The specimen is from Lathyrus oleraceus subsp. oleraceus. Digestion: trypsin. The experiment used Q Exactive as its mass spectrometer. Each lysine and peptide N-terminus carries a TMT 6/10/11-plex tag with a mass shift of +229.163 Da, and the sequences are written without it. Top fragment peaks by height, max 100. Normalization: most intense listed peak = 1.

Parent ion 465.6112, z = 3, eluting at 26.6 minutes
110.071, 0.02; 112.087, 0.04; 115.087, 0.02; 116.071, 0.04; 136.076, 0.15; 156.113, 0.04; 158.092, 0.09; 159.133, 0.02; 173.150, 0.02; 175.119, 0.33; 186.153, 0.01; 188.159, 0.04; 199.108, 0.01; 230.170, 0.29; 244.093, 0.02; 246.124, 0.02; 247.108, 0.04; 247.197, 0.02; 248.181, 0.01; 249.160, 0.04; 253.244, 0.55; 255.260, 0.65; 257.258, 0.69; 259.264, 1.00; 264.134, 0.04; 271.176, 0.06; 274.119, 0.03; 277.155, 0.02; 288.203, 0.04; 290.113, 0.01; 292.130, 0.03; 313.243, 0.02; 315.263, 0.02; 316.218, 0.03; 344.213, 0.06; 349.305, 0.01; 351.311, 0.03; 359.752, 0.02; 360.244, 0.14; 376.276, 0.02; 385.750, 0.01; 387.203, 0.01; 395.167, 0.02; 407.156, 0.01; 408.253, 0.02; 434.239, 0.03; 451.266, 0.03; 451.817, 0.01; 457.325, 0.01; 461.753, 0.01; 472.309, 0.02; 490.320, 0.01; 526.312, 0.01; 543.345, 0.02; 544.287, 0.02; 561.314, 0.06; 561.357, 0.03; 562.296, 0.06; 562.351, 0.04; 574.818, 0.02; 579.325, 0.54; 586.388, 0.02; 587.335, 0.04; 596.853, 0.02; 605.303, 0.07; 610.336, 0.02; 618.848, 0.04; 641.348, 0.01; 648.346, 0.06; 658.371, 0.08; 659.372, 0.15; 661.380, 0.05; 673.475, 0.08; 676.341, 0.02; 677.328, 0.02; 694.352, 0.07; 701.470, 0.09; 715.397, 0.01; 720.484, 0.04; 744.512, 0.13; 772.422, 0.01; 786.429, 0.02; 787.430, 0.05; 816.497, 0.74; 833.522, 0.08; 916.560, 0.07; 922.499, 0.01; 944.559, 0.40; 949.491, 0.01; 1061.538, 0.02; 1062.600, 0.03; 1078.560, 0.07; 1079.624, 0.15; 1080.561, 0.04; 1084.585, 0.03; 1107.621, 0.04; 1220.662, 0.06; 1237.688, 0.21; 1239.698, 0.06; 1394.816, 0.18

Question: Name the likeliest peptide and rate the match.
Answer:
1. NKN(deam)QYLR (99%)

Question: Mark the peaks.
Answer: 816.497 [b3], 579.325 [y4], 944.559 [b4], 175.119 [y1], 230.170 [tag ion], 1394.816 [p], 136.076 [imm Y], 1079.624 [a5], 701.470 [b2], 158.092 [y1-NH3], 673.475 [a2], 916.560 [a4], 694.352 [y5], 271.176 [y2-NH3], 562.296 [y4-NH3], 344.213 [b1], 561.314 [y4-H2O], 1107.621 [b5], 288.203 [y2], 112.087 [imm R-NH3], 451.266 [y3], 434.239 [y3-NH3], 316.218 [a1], 677.328 [y5-NH3], 526.312 [y6++], 407.156 [int(N(deam)QY)]

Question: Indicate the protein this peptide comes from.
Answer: Convicilin (CVCA, P13915, Pisum sativum), residues 286 to 292 (not unique: other genes encoding it, 4).

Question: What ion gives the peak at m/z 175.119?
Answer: At m/z 175.119 the ion is y1, which denotes the last residue (R), charge 1+.